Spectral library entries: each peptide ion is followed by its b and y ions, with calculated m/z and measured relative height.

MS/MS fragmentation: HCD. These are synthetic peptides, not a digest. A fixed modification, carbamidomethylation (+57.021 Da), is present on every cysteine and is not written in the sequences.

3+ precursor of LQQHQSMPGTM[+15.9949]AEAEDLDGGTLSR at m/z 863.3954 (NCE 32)
175.119; 14 = y1
242.150; 10 = b2
262.151; 17 = y2
370.208; 4 = b3
375.235; 6 = y3
467.235; 3 = y9 2+
476.283; 7 = y4
507.267; 11 = b4
533.304; 10 = y5
554.764; 9 = b10 2+
590.326; 100 = y6
628.282; 10 = b11 2+
631.797; 4 = y12 2+
635.326; 20 = b5
663.800; 9 = b12 2+
705.353; 80 = y7
722.358; 26 = b6
728.321; 8 = b13 2+
763.840; 4 = b14 2+
818.437; 50 = y8
819.867; 3 = y16 2+
828.361; 8 = b15 2+
853.398; 99 = b7
868.394; 40 = y17 2+
933.464; 71 = y9
950.451; 4 = b8
1007.473; 12 = b9
1062.506; 70 = y10
1108.520; 11 = b10
1133.543; 87 = y11
1255.556; 5 = b11
1262.586; 39 = y12
1326.593; 4 = b12
1333.623; 32 = y13
1455.635; 3 = b13

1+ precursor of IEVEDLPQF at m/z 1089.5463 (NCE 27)
243.134; 7 = b2
294.145; 5 = y2
342.202; 6 = b3
391.198; 100 = y3
471.245; 7 = b4
504.282; 7 = y4
586.272; 26 = b5
699.356; 11 = b6
796.409; 1 = b7

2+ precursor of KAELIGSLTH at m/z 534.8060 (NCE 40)
156.077; 100 = y1
200.139; 5 = b2
257.124; 30 = y2
314.177; 8 = y6 2+
329.182; 6 = b3
370.208; 5 = y3
442.266; 6 = b4
514.262; 13 = y5
555.350; 2 = b5
627.346; 7 = y6
699.404; 2 = b7
740.430; 3 = y7
812.488; 1 = b8
869.473; 2 = y8
940.510; 3 = y9

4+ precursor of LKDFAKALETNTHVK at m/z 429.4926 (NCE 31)
147.113; 100 = y1
192.124; 11 = y3 2+
242.186; 30 = b2
242.648; 11 = y4 2+
246.181; 54 = y2
299.669; 17 = y5 2+
338.186; 20 = y9 3+
350.193; 26 = y6 2+
352.211; 12 = b6 2+
357.213; 21 = b3
383.240; 50 = y3
414.714; 20 = y7 2+
444.271; 27 = b8 2+
453.586; 22 = y12 3+
471.256; 42 = y8 2+
484.288; 86 = y4
491.928; 26 = y13 3+
506.775; 16 = y9 2+
508.792; 14 = b9 2+
534.626; 66 = y14 3+
570.822; 17 = y10 2+
575.319; 32 = b5
598.331; 73 = y5
606.341; 49 = y11 2+
679.875; 17 = y12 2+
699.378; 92 = y6
703.414; 26 = b6
737.388; 39 = y13 2+
828.421; 81 = y7
941.505; 20 = y8
1012.542; 21 = y9

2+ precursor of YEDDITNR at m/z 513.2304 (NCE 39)
175.119; 31 = y1
289.162; 12 = y2
293.113; 18 = b2
390.210; 42 = y3
408.140; 4 = b3
503.294; 84 = y4
523.167; 3 = b4
618.321; 55 = y5
733.348; 100 = y6
862.390; 45 = y7

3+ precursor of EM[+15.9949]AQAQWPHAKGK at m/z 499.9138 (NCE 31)
147.113; 9 = y1
204.134; 22 = y2
270.666; 11 = y5 2+
277.085; 17 = b2
319.193; 20 = y6 2+
332.229; 13 = y3
403.266; 17 = y4
412.232; 22 = y7 2+
476.181; 1 = b4
476.262; 10 = y8 2+
511.780; 87 = y9 2+
540.325; 20 = y5
575.809; 22 = y10 2+
611.328; 90 = y11 2+
637.378; 100 = y6
647.803; 1 = b11 2+
675.277; 2 = b6
676.314; 2 = b12 2+
684.846; 5 = y12 2+
823.457; 33 = y7
951.516; 6 = y8
1022.553; 18 = y9

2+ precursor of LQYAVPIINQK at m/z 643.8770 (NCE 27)
242.150; 79 = b2
275.171; 2 = y2
356.721; 2 = y6 2+
389.214; 13 = y3
405.213; 17 = b3
476.250; 16 = b4
502.298; 9 = y4
575.319; 9 = b5
615.382; 1 = y5
712.435; 100 = y6
811.504; 15 = y7
882.541; 18 = y8
1045.604; 45 = y9

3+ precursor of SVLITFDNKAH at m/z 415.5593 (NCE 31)
156.077; 46 = y1
187.108; 72 = b2
227.114; 20 = y2
235.130; 4 = y4 2+
292.643; 3 = y5 2+
300.192; 7 = b3
355.209; 13 = y3
366.177; 29 = y6 2+
416.701; 64 = y7 2+
469.252; 27 = y4
473.243; 22 = y8 2+
529.785; 9 = y9 2+
545.301; 5 = b10 2+
579.319; 7 = y10 2+
584.279; 55 = y5
731.347; 46 = y6
832.395; 100 = y7
945.479; 5 = y8

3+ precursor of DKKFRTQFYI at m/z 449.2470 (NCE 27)
132.102; 40 = y1
244.129; 4 = b2
295.165; 9 = y2
452.754; 12 = b7 2+
526.288; 96 = b8 2+
607.819; 100 = b9 2+
904.500; 1 = b7
1051.568; 3 = b8

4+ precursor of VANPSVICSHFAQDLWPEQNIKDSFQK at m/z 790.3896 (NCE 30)
147.113; 11 = y1
171.113; 47 = b2
275.171; 4 = y2
285.156; 30 = b3
445.230; 1 = y11 3+
509.272; 12 = y4
554.293; 7 = y9 2+
618.815; 3 = y10 2+
624.299; 8 = y5
667.341; 100 = y11 2+
744.367; 4 = y18 3+
752.394; 16 = y6
760.381; 27 = y12 2+
773.378; 5 = y19 3+
816.923; 7 = y13 2+
820.398; 1 = b15 2+
826.722; 10 = y20 3+
864.416; 14 = y21 3+
874.436; 5 = y14 2+
897.439; 10 = y22 3+
913.438; 1 = b16 2+
926.450; 10 = y23 3+
928.456; 4 = b9
938.465; 4 = y15 2+
958.801; 33 = y24 3+
973.984; 4 = y16 2+
979.521; 8 = y8
996.815; 1 = y25 3+
1047.518; 5 = y17 2+
1107.579; 8 = y9
1159.564; 4 = y19 2+
1236.622; 7 = y10
1239.579; 7 = y20 2+
1296.121; 7 = y21 2+
1333.675; 56 = y11
1519.754; 4 = y12

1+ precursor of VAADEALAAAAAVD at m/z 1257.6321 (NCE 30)
171.113; 7 = b2
242.150; 8 = b3
357.177; 18 = b4
486.219; 16 = b5
557.257; 53 = b6
670.341; 61 = b7
741.378; 96 = b8
812.415; 100 = b9
883.452; 89 = b10
954.489; 35 = b11
1025.526; 10 = b12

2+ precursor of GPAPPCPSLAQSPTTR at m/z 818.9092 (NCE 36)
155.081; 11 = b2
175.119; 4 = y1
226.119; 6 = b3
323.171; 3 = b4
474.267; 5 = y4
529.285; 6 = y10 2+
561.299; 7 = y5
580.255; 3 = b6
609.301; 8 = y11 2+
657.827; 9 = y12 2+
689.358; 7 = y6
706.354; 100 = y13 2+
760.395; 14 = y7
873.479; 6 = y8
960.511; 7 = y9
1057.564; 64 = y10
1217.594; 12 = y11
1314.647; 32 = y12
1411.700; 7 = y13
1482.737; 4 = y14